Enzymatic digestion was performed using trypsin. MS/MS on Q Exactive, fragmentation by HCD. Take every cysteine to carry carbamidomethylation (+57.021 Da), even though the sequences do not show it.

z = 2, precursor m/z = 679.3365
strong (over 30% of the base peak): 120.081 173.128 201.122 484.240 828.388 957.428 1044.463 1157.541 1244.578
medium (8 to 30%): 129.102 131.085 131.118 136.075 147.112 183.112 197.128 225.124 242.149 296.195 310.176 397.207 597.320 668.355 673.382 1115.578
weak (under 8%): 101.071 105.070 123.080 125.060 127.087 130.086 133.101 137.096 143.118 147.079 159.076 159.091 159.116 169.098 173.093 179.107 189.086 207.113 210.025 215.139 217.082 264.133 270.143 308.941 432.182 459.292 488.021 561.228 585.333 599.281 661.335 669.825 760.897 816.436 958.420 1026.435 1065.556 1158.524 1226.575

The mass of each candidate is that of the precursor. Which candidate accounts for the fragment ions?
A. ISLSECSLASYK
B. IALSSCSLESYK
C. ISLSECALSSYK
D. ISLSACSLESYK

Result: C, ISLSECALSSYK. Matching b and y ions: 10 for A, 4 for B, 12 for C and 8 for D.

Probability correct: 0.99
Fragment matches:
| m/z | ion |
|---|---|
| 1044.46 | y9 |
| 201.12 | b2 |
| 173.13 | a2 |
| 1244.58 | y11 |
| 484.24 | y4 |
| 828.39 | y7 |
| 957.43 | y8 |
| 1157.54 | y10 |
| 129.10 | y1-H2O |
| 597.32 | y5 |
| 668.36 | y6 |
| 296.20 | b3-H2O |
| 136.08 | immonium Y |
| 147.11 | y1 |
| 397.21 | y3 |
| 183.11 | b2-H2O |
| 310.18 | y2 |
| 130.09 | y1-NH3 |
| 217.08 | internal SE |
| 1226.58 | y11-H2O |
| 189.09 | internal SE-CO |